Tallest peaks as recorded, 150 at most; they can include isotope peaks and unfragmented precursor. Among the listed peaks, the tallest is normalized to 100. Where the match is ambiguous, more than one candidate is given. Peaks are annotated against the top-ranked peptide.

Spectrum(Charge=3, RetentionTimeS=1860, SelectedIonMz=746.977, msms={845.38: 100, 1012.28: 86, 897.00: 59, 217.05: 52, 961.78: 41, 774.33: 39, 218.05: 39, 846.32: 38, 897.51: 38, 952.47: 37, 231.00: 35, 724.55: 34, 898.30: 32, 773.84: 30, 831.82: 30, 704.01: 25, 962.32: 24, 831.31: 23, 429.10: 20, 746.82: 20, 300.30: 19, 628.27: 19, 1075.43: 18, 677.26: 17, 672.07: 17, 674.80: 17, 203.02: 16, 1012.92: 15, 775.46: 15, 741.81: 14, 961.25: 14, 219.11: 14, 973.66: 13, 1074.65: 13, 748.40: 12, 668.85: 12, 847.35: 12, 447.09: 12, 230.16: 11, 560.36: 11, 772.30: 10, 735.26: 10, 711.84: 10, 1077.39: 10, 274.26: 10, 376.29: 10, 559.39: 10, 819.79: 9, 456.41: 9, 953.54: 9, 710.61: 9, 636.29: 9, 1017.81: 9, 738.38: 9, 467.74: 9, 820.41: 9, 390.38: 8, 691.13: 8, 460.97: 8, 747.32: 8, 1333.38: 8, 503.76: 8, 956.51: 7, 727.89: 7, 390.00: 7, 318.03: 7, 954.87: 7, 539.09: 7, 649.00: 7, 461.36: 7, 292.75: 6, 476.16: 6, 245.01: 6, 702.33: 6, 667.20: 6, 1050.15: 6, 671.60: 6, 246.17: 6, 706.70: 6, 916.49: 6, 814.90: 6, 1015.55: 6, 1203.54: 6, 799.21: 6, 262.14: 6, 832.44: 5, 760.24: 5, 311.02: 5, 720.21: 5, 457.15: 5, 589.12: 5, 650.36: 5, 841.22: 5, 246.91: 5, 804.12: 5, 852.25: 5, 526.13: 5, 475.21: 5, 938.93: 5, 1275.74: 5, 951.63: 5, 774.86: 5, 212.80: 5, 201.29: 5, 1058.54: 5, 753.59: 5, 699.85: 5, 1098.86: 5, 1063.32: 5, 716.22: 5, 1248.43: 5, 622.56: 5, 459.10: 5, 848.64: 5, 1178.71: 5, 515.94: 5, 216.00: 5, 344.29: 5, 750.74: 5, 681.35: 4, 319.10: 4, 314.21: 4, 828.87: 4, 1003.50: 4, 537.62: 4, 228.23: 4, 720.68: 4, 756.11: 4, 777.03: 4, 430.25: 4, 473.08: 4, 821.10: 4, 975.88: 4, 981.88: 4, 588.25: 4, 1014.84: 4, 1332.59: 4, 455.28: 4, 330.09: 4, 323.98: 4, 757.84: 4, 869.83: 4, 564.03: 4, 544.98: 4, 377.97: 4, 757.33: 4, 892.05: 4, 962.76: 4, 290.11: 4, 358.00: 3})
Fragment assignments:
390.38  y4
845.38  y8
973.66  y9
1074.65  y10
1203.54  y11
1332.59  y12
724.55  y13++
773.84  y14++
831.82  y15++
897.00  y16++
961.78  y17++
1012.28  y18++
217.05  b2
318.03  b3
447.09  b4
429.10  b4-H2O
430.25  b4-H2O isotope
846.32  y8 isotope
Best hit: SETEMDVDEETKPENDGDAK, 0.99
Elemental formula: C88H139N23O43S; Matched intensity: 32%; Residues whose order the peaks leave open: S1-E2, P13-D16, G17-K20

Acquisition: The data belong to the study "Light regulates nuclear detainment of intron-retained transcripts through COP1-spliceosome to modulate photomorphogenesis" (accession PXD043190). Species sampled: Arabidopsis thaliana. The sample: genotype: DCS6 overexpression (YFP tag); treatment: immunoprecipitation bait DCS6 (YFP tag). Proteolytic enzyme: trypsin. Recorded with HCD fragmentation (instrument: Orbitrap Fusion). MS2 resolution: low (0.5 m/z tolerance).